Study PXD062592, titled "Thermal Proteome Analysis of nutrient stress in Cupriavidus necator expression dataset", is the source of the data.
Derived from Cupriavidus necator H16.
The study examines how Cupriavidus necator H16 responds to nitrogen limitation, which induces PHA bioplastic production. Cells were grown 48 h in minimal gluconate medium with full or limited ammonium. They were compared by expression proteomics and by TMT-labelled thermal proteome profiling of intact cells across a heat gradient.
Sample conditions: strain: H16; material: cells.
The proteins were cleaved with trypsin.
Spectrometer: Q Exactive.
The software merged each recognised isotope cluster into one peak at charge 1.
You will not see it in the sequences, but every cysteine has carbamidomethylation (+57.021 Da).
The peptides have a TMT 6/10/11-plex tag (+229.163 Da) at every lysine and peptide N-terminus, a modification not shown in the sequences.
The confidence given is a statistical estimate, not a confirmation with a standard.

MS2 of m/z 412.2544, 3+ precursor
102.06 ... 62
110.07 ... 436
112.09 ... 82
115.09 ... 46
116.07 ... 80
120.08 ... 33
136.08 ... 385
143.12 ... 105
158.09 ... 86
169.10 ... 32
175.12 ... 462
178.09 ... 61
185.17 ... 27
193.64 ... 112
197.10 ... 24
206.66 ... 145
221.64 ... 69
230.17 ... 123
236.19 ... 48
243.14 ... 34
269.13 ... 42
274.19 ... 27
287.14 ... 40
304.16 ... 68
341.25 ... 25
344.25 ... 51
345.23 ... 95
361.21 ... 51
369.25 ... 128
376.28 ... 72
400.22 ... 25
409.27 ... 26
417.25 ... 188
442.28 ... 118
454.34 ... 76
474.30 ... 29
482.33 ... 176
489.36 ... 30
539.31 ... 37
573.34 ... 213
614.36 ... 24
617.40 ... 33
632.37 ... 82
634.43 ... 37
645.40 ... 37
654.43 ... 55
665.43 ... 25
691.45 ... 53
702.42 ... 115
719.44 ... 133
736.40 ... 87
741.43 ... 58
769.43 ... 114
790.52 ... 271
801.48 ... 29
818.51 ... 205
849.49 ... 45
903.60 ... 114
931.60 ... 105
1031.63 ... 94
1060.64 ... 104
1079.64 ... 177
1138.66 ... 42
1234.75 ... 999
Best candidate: RIYGVLER, 99%
Modified residues: only the fixed ones
Chemical formula: C53[13C]4H96N15[15N]O14
Calculated monoisotopic mass: 1233.7396 Da
Error: +1.4 ppm
Explained intensity: 62%
Bond coverage: 7 of 7
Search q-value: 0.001
Order not shown by the fragments: none
Fragment assignments:
Imm-E	102.06
Imm-R-NH3	112.09
Imm-Y	136.08
y1-NH3	158.09
y1	175.12
b1^2+	193.64
cleaved tag	230.17
y2-NH3	287.14
y2	304.16
y3-NH3	400.22
y3	417.25
b2-NH3	482.33
y5	573.34
a3	634.43
b3-NH3	645.40
a4	691.45
b4-NH3	702.42
b4	719.44
y6	736.40
a5	790.52
b5-NH3	801.48
b5	818.51
y7	849.49
a6	903.60
b6	931.60
b7	1060.64
parent	1234.75